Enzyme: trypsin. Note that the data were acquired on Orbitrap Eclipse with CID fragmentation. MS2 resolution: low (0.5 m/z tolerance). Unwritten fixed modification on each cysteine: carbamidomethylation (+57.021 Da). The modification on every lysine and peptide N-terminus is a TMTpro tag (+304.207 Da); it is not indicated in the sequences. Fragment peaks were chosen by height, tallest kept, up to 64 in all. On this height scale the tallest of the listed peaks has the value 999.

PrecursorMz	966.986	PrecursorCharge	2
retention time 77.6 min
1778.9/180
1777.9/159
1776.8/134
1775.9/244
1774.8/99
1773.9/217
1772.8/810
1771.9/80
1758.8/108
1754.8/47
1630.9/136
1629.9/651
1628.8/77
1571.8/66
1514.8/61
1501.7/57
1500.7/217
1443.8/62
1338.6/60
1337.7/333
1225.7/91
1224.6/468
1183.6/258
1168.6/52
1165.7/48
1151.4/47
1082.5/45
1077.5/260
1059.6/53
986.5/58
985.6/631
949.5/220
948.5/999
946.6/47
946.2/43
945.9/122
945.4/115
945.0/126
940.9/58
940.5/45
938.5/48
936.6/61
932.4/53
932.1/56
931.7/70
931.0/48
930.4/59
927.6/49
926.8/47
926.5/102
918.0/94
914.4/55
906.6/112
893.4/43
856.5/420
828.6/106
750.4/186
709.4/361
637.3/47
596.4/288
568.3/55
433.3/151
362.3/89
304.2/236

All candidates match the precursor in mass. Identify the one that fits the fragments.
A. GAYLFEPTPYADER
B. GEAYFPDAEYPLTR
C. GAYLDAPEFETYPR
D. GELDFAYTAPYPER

(A)

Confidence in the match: confident
Peak identities: 948.5: y8, 1629.9: b12, 985.6: b6, 1224.6: y10, 856.5: b5, 709.4: b4, 1337.7: y11, 596.4: b3, 1077.5: y9, 1183.6: b8, 304.2: y2, 949.5: y8+i, 1500.7: y12, 750.4: y6, 433.3: b2, 1630.9: b12+i, 1758.8: b13, 828.6: a5, 1225.7: y10+i, 362.3: b1, 1571.8: y13, 1443.8: b10, 1514.8: b11, 1338.6: y11+i, 930.4: y8-18, 986.5: b6+i, 1501.7: y12+i, 568.3: a3, 1059.6: y9-18, 1165.7: b8-18